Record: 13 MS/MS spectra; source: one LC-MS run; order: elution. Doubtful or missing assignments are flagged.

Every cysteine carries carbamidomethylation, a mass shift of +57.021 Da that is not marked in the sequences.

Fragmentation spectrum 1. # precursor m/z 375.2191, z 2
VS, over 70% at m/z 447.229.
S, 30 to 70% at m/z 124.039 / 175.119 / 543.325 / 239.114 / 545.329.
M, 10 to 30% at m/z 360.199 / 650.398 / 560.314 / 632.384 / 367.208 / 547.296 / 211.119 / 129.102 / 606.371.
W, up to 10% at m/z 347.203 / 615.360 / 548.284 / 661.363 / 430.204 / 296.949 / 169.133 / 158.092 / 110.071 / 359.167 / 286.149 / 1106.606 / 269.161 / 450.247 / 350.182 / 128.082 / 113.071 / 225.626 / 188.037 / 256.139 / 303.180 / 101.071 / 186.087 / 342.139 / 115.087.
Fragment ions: none made
Peptide call: unidentified

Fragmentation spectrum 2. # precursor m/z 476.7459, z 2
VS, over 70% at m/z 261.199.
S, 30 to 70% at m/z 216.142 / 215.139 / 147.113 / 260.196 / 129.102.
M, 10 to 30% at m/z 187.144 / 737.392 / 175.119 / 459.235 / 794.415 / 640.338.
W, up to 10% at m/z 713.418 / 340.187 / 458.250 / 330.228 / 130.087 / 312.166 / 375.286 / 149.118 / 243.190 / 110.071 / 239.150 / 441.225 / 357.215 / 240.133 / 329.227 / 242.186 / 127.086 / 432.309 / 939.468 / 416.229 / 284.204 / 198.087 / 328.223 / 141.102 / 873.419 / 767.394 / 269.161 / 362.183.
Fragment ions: none made
Peptide call: no peptide assigned

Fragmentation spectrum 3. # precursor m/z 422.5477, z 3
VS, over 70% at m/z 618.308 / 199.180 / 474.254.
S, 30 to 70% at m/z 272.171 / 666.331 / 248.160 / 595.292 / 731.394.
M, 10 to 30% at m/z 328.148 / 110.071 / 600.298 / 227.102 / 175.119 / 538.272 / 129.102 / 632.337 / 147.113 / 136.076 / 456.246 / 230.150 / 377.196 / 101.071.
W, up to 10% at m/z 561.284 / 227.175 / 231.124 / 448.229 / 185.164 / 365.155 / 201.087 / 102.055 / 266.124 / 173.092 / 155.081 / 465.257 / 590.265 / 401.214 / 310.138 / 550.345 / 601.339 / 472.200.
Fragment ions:
imm. E: 102.055
imm. H: 110.071
imm. Y: 136.076
y1: 175.119
y4: 590.265
Peptide call: KYAEALDYHR
Match probability: 40%
Competing matches: none

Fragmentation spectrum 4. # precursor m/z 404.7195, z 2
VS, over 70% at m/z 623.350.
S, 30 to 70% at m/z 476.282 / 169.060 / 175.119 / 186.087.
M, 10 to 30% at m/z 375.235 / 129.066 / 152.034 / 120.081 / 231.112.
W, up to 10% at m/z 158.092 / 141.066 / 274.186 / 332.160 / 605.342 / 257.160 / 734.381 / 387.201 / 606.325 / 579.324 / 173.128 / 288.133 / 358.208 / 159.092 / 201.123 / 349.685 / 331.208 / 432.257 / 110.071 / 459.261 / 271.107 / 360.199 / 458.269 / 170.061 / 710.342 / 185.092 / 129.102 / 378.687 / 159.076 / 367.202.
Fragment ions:
imm. F: 120.081
a2: 158.092
b2-NH3: 169.060
internal TV-CO: 173.128
y1: 175.119
b2: 186.087
internal TV: 201.123
y2-NH3: 257.160
y2: 274.186
y3-NH3: 358.208
y6-H2O++: 367.202
y3: 375.235
y4-H2O: 458.269
y4: 476.282
y5-H2O: 605.342
y5-NH3: 606.325
y5: 623.350
y6-NH3: 734.381
Peptide call: GQFTTVR
Match probability: 90%
Competing matches: none
Formula: C35H57N11O11 | Bonds covered: 5 of 6 | Order not shown by the fragments: G1-Q2

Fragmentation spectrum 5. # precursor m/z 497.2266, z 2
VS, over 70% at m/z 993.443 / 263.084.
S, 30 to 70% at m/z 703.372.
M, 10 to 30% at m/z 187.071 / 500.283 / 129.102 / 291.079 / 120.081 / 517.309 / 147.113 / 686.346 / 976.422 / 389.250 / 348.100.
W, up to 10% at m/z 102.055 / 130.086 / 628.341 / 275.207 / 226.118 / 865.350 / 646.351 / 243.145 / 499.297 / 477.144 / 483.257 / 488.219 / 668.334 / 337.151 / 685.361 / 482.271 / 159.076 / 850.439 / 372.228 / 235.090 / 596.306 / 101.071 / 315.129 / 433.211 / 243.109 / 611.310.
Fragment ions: none made
Peptide call: unidentified

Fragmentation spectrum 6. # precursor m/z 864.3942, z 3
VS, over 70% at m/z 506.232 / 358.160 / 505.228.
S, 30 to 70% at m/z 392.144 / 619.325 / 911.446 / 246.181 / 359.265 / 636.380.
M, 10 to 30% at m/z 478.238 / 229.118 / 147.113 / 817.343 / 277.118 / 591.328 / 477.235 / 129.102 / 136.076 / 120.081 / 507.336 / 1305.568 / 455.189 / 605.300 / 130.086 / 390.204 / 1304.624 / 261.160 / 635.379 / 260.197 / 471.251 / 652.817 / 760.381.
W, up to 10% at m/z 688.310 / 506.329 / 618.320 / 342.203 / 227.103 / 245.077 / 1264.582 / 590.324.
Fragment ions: none made
Peptide call: unassigned

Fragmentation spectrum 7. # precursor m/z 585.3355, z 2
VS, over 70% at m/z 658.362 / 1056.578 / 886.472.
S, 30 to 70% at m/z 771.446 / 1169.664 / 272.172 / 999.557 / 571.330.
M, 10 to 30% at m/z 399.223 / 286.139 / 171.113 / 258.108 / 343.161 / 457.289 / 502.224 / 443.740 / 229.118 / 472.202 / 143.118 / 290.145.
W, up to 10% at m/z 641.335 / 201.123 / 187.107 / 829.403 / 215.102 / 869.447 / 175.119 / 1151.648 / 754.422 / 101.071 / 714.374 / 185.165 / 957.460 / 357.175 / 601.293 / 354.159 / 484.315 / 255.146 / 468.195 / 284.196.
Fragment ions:
a2: 143.118
b2: 171.113
y1: 175.119
y2-NH3: 255.146
y2: 272.172
b3: 284.196
y7++: 443.740
internal TEDR: 502.224
y7-NH3: 869.447
y7: 886.472
y8: 999.557
p: 1169.664
Peptide call: VALTEDRLPR
Match probability: 50%
Competing matches: none

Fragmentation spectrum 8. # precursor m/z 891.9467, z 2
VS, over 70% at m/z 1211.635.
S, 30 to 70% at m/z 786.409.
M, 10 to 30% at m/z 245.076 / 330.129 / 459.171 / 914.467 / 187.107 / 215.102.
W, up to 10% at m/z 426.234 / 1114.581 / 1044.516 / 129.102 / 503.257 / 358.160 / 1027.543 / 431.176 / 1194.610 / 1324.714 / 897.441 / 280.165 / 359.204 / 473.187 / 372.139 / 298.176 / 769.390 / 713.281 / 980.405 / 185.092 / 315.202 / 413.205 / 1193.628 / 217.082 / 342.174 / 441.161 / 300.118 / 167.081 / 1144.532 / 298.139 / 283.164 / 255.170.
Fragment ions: none made
Peptide call: none found

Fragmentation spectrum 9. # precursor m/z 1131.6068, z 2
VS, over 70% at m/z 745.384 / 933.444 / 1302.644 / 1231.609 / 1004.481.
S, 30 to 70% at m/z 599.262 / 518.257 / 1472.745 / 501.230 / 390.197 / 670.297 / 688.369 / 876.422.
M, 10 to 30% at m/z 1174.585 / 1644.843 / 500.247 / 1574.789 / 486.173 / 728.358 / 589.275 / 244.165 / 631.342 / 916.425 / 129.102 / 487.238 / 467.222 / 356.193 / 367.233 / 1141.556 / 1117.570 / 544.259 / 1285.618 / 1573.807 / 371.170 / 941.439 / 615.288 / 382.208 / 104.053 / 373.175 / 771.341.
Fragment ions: none made
Peptide call: unassigned

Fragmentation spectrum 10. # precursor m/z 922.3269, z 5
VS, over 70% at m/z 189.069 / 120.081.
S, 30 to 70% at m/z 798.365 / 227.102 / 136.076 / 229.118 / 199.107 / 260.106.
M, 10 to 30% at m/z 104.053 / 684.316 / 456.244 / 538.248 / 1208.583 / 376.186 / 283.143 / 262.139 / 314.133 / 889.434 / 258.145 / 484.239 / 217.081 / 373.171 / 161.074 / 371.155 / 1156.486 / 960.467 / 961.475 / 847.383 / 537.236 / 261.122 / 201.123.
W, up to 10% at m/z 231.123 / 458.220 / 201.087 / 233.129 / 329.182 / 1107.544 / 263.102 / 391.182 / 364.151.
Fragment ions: none made
Peptide call: none found

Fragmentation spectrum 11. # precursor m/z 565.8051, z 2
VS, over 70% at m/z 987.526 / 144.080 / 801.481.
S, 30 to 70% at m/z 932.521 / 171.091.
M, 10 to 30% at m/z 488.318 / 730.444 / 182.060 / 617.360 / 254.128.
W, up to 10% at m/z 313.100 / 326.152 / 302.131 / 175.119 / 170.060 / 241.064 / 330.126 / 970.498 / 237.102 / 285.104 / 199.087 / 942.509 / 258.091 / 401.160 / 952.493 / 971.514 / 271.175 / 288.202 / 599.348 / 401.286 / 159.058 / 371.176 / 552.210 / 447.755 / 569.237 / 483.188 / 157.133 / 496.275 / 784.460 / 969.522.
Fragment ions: none made
Peptide call: unassigned

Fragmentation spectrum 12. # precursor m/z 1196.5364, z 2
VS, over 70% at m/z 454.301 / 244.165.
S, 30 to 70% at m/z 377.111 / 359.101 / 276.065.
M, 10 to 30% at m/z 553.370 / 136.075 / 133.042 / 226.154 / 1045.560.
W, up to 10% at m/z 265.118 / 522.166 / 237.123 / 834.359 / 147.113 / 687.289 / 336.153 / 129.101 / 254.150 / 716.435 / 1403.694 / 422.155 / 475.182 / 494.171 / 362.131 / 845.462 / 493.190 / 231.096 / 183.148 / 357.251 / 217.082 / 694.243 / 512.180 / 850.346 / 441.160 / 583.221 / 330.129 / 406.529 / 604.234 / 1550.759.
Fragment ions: none made
Peptide call: unidentified

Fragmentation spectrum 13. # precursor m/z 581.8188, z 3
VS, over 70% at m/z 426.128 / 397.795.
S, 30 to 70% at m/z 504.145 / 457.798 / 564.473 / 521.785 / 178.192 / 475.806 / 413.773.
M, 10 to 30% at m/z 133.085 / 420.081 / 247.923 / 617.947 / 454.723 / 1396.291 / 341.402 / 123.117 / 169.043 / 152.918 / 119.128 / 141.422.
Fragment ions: none made
Peptide call: unknown

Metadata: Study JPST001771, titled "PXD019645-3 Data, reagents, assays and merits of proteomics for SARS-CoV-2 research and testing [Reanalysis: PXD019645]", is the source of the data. The sample: material: cells. Protease used: trypsin. The experiment used Orbitrap Fusion Lumos as its mass spectrometer.